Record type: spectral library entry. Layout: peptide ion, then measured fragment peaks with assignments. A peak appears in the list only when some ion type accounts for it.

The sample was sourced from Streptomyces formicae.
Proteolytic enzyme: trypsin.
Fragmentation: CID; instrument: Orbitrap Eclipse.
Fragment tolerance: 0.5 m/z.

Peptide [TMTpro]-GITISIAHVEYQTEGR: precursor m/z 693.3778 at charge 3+
232.18/8.3 "y2"
462.23/6.3 "y4"
475.29/9.8 "b2"
535.37/17.1 "y14^3"
549.36/73.2 "b8^2"
558.39/5.8 "b3-H2O"
559.78/41.2 "y9^2"
572.30/6.9 "y5-H2O"
576.37/14.2 "b3"
590.23/9.5 "y5"
591.21/2.8 "y5 iso1"
595.27/13.3 "y10^2"
599.03/79.0 "b9^2"
651.60/38.2 "y11^2"
663.48/54.4 "b10^2"
671.42/13.1 "b4-H2O"
745.03/17.7 "b11^2"
753.39/31.7 "y6"
754.35/6.4 "y6 iso1"
758.49/20.2 "b5-H2O"
759.42/6.8 "b5-H2O iso1"
776.45/16.9 "b5"
777.54/3.0 "b5 iso1"
808.91/11.7 "b12^2"
871.56/10.4 "b6-H2O"
872.48/3.7 "b6-H2O iso1"
882.45/97.2 "y7"
883.41/27.3 "y7 iso1"
889.59/16.4 "b6"
890.57/3.9 "b6 iso1"
914.98/9.0 "b14-H2O^2"
923.98/18.1 "b14^2"
952.47/4.7 "b15^2"
960.69/100.0 "b7"
961.53/33.6 "b7 iso1"
981.50/65.2 "y8"
982.50/19.3 "y8 iso1"
1118.49/41.5 "y9"
1119.52/14.0 "y9 iso1"
1189.57/18.2 "y10"
1190.56/4.9 "y10 iso1"
1389.71/3.7 "y12"
Est. probability: 99%

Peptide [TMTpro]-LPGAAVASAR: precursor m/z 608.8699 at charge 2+
390.32/13.8 "a1"
418.29/70.4 "b1"
599.94/9.9 "precursor-H2O^2"
643.42/2.9 "b4"
714.43/5.5 "b5"
799.46/100.0 "y9"
800.45/10.0 "y9 iso1"
813.56/5.1 "b6"
884.57/5.0 "b7"
971.58/2.1 "b8"
1024.58/2.2 "b9-H2O"
1042.55/3.5 "b9"
Est. probability: 99%

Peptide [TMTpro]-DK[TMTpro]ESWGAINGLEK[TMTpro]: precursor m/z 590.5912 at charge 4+
432.87/11.2 "y5^2"
451.32/84.3 "y1"
452.29/12.5 "y1 iso1"
491.21/11.5 "b3^2"
580.36/100.0 "y2"
581.24/25.2 "y2 iso1"
691.79/50.9 "b7^2"
748.36/35.7 "b8^2"
750.41/8.1 "y4"
751.34/2.8 "y4 iso1"
805.40/18.0 "b9^2"
824.92/17.5 "b10-H2O^2"
833.92/58.3 "b10^2"
890.48/10.1 "b11^2"
Est. probability: 99%